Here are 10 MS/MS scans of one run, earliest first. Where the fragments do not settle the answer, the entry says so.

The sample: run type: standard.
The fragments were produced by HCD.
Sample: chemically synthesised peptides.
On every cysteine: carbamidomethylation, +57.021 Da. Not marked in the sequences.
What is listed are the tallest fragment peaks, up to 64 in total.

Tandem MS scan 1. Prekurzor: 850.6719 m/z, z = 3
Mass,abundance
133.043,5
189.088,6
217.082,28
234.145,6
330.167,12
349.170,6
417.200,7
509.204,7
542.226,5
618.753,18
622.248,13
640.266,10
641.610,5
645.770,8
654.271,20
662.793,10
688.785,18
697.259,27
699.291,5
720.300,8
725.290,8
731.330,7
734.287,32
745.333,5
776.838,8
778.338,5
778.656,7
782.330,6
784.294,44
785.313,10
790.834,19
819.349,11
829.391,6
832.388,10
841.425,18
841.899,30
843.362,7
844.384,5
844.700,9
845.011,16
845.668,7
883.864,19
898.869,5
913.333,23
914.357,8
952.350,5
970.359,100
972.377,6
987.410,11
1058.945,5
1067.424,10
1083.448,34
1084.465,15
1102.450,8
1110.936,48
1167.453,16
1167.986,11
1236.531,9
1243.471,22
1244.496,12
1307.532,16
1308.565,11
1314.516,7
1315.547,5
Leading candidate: SEISCCQKNEACLGESGMCDSK 99%
Fragment assignments:
mz,ion
970.359,y9
1110.936,y19++
784.294,y7
1083.448,y10
734.287,b12++
217.082,b2
697.259,y6
913.333,y8
1243.471,y11
654.271,b11++
883.864,b15++
790.834,b13++
618.753,b10++
845.011,parent-NH3+++
1307.532,b11
1167.453,y20++
622.248,y11++
330.167,b3
987.410,y17++
819.349,b14++
1067.424,y18++
725.290,b12-H2O++
645.770,b11-NH3++
843.362,y15++
509.204,y4
1314.516,y12
417.200,b4
234.145,y2
189.088,a2
349.170,y3
782.330,b13-NH3++
952.350,y9-H2O
542.226,y10++
898.869,y16-NH3++
133.043,Imm-C(cam)

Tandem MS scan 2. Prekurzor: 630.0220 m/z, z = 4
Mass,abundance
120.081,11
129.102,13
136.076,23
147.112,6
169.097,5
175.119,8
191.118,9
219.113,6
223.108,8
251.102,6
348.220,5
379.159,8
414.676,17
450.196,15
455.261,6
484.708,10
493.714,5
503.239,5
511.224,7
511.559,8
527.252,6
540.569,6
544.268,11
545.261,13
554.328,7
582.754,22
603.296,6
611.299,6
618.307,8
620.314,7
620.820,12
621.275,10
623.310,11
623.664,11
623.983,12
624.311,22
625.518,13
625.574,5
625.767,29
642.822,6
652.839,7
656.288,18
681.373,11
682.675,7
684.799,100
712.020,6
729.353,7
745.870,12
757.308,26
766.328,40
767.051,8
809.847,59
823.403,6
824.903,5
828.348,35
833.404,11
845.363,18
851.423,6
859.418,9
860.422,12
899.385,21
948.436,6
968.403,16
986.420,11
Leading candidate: RPDTGDDAASYGFCYCPGSHKR 90%
Fragment assignments:
mz,ion
684.799,y11++
809.847,y13++
766.328,y12++
828.348,b8
625.767,parent-NH3++++
757.308,b7
136.076,Imm-Y
582.754,y9++
899.385,b9
656.288,y10++
845.363,y14++
414.676,b8++
968.403,b10-H2O
450.196,b9++
625.518,parent-H2O++++
986.420,b10
120.081,Imm-F
681.373,y6
484.708,b10-H2O++
223.108,internal SY-CO
175.119,y1
379.159,b7++
511.559,y12+++ isotope
511.224,y12+++
251.102,internal SY
527.252,b5
823.403,y7-H2O
493.714,b10++

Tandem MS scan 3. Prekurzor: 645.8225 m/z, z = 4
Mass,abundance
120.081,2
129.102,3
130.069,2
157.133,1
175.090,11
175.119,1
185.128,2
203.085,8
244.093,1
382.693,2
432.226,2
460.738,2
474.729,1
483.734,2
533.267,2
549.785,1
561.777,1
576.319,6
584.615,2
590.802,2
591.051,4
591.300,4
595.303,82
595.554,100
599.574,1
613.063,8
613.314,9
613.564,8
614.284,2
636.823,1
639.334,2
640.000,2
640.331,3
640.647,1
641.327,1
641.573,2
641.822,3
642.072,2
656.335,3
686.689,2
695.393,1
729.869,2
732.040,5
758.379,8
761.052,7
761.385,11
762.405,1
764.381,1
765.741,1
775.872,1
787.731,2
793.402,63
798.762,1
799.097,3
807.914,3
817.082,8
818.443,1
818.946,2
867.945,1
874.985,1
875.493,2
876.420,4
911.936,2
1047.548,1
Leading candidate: MAPSHRASQVGFCPTPERPLWR 90%
Fragment assignments:
mz,ion
595.554,y20++++ isotope
595.303,y20++++
793.402,y20+++
761.385,y19+++ isotope
175.090,a2
613.314,y21++++ isotope
758.379,y12++
817.082,y21+++
613.564,y21++++ 2nd isotope
613.063,y21++++
203.085,b2
761.052,y19+++
576.319,y9++
732.040,y18+++
656.335,y10++
807.914,y13++
641.822,parent-H2O++++ 2nd isotope
729.869,y11++
432.226,internal QVGF
533.267,b10++
642.072,parent-H2O++++ 3rd isotope
120.081,Imm-F
641.573,parent-H2O++++ isotope
483.734,b9++
561.777,b11++
641.327,parent-H2O++++
175.119,y1
474.729,b9-H2O++

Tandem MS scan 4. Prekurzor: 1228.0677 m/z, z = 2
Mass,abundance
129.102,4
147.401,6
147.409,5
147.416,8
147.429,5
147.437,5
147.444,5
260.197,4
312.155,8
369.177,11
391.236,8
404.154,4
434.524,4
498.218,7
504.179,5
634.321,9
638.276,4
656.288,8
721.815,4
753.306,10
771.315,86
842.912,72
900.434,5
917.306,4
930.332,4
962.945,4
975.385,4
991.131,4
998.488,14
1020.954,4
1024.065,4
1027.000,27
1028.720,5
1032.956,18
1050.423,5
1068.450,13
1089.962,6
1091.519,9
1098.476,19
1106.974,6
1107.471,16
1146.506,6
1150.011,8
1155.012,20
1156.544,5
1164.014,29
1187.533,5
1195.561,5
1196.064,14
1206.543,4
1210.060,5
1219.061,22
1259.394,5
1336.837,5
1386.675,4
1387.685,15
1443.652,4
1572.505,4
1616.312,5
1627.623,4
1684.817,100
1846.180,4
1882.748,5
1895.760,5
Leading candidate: SGEEGPVDPAEPIREEENEMIK 90%
Fragment assignments:
mz,ion
1684.817,y14
771.315,b8
842.912,y14++
1027.000,y18++
1219.061,parent-H2O++
1155.012,b21++
1098.476,b20++
1032.956,b19++
1387.685,y11
998.488,y17++
1068.450,b11
369.177,internal GPVD
753.306,b8-H2O
634.321,y5
1091.519,y19++
656.288,b7
312.155,internal PVD
391.236,y3
1089.962,b20-NH3++
1146.506,b21-NH3++
900.434,y15++
1050.423,b11-H2O
504.179,internal ENEM
638.276,b7-H2O
129.102,y1-H2O
260.197,y2

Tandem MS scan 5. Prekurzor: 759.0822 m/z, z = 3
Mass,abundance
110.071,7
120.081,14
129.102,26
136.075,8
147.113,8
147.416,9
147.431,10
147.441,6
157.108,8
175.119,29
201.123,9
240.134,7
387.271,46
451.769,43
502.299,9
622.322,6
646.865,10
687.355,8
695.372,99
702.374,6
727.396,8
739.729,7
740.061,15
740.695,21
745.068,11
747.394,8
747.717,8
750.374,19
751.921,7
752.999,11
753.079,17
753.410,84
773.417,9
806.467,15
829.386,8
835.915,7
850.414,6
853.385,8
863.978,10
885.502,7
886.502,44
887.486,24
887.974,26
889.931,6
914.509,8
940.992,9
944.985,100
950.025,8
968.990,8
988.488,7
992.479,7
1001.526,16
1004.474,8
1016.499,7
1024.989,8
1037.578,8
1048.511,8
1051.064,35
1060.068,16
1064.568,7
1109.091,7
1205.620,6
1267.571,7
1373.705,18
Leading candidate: RLGPPPAGRPAFGDLAAEDLVR 90%
Fragment assignments:
mz,ion
944.985,b19++
695.372,b14++
753.410,parent-NH3+++
387.271,y3
886.502,y8
451.769,b9++
1051.064,b21++
175.119,y1
1373.705,y13
753.079,parent-H2O+++
1001.526,y9
1060.068,y21++
120.081,Imm-F
502.299,y4
773.417,y7
157.108,y1-H2O
687.355,y13++
885.502,b9-NH3
751.921,b15++
702.374,y6
1205.620,y11

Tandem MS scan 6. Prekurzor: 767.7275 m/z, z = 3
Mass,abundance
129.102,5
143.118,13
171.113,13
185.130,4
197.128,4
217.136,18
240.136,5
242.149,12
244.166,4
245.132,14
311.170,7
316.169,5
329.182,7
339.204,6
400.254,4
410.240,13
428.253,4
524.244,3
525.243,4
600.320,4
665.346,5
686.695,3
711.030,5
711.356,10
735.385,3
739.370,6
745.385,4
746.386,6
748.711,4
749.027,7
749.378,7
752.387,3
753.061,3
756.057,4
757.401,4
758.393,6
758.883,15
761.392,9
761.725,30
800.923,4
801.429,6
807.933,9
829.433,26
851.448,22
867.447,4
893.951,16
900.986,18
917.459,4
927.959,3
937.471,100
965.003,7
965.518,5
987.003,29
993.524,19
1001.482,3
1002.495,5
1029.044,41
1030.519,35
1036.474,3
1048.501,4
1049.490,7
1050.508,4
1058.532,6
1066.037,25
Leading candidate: GLASVSEGSAELLMEGERLQPK 90%
Fragment assignments:
mz,ion
937.471,y17++
1030.519,y19++
761.725,parent-H2O+++
987.003,y18++
829.433,y15++
1066.037,y20++
217.136,internal LM-CO
893.951,y16++
245.132,internal LM
171.113,b2
143.118,a2
410.240,b5-H2O
242.149,b3
311.170,b4-H2O
329.182,b4
339.204,internal LQP
801.429,y14++ isotope
129.102,y1-H2O
711.030,y20+++
428.253,b5
757.401,y13++
800.923,y14++
400.254,a5
185.130,internal LA
244.166,y2

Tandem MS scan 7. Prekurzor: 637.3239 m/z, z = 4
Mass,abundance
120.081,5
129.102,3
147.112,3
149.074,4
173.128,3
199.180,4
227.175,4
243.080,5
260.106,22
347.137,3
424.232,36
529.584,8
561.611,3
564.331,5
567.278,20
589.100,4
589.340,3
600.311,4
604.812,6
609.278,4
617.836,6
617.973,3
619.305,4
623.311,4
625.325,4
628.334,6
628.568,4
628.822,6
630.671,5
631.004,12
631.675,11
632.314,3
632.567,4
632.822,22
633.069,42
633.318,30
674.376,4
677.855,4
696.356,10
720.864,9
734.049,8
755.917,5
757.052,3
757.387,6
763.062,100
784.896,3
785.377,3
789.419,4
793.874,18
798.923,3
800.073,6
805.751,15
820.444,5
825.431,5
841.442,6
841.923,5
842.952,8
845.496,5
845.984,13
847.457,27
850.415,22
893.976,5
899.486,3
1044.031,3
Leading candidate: MQSINDAFEGLRSHIPTLPYEK 99%
Fragment assignments:
mz,ion
763.062,y20+++
633.069,parent-NH3++++
424.232,y7++
633.318,b17+++
847.457,y7
632.822,parent-H2O++++
260.106,b2
850.415,b15++
567.278,b15+++
793.874,b14++
805.751,y21+++
696.356,y18+++
529.584,b14+++
734.049,y19+++
755.917,y13++
243.080,b2-NH3
120.081,Imm-F
893.976,y15++
820.444,y14++
347.137,b3
1044.031,y18++
147.112,y1
129.102,y1-H2O

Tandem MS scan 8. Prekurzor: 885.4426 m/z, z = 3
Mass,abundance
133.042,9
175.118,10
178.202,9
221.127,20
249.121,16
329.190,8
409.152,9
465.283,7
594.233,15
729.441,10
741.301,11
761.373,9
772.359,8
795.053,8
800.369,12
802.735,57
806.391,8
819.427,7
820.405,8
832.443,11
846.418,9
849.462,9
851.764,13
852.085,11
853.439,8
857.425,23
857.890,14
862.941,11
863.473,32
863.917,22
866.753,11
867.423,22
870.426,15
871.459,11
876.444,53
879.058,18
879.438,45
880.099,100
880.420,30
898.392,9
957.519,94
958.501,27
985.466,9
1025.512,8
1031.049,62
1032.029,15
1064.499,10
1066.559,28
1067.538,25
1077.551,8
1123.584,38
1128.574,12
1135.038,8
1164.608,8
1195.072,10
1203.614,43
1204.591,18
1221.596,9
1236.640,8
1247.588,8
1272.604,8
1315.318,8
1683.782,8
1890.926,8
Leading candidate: TFCNAFPFHIVFDESLQVKQAR 90%
Fragment assignments:
mz,ion
957.519,y16++
1031.049,y17++
802.735,y20+++
879.438,parent-H2O+++
1203.614,y20++
1123.584,y19++
1066.559,y18++
221.127,a2
249.121,b2
594.233,b5
851.764,y21+++
741.301,b6
1195.072,y20-NH3++
729.441,y6
175.118,y1
133.042,Imm-C(cam)
409.152,b3
898.392,b15-NH3++
465.283,y8++

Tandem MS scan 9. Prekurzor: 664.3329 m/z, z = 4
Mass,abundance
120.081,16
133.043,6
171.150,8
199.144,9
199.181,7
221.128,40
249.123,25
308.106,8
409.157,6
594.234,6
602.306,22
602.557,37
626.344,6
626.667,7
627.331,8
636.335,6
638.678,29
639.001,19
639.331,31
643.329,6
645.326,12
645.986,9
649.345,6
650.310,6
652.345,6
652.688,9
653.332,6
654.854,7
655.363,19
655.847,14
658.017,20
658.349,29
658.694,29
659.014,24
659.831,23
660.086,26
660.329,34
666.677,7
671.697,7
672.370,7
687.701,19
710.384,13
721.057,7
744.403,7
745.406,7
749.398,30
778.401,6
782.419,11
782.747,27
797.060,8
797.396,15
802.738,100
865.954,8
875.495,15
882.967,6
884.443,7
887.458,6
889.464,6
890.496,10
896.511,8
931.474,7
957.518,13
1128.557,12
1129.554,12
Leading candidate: TFCNAFPFHIVFDESLQVKQAR 60%
Fragment assignments:
mz,ion
802.738,y20+++
221.128,a2
602.557,y20++++ isotope
749.398,y19+++
638.678,y16+++
660.086,parent-H2O++++ isotope
249.123,b2
659.831,parent-H2O++++
602.306,y20++++
687.701,y17+++
120.081,Imm-F
710.384,y12++
957.518,y16++
133.043,Imm-C(cam)
594.234,b5
409.157,b3

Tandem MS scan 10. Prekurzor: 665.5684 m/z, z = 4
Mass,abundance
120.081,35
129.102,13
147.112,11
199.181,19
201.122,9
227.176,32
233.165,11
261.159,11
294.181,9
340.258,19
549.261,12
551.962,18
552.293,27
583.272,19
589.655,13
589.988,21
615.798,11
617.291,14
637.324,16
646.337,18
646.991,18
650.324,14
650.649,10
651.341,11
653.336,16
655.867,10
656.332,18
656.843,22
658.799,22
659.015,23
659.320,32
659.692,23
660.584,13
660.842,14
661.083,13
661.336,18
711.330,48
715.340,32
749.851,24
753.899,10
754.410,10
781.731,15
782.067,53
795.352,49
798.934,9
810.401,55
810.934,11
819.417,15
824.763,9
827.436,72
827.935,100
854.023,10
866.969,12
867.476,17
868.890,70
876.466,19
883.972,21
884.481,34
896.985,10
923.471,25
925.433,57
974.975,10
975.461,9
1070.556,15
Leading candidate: HMPFQKGMPFDLCFLVQSSDFK 90%
Fragment assignments:
mz,ion
868.890,b14++
925.433,b15++
810.401,y7
795.352,b13++
711.330,y6
120.081,Imm-F
715.340,b12++
923.471,y8
658.799,b11++
583.272,y5
1070.556,y9
650.324,b16+++
617.291,b15+++
129.102,y1-H2O
615.798,y10++
147.112,y1
974.975,b16++
294.181,y2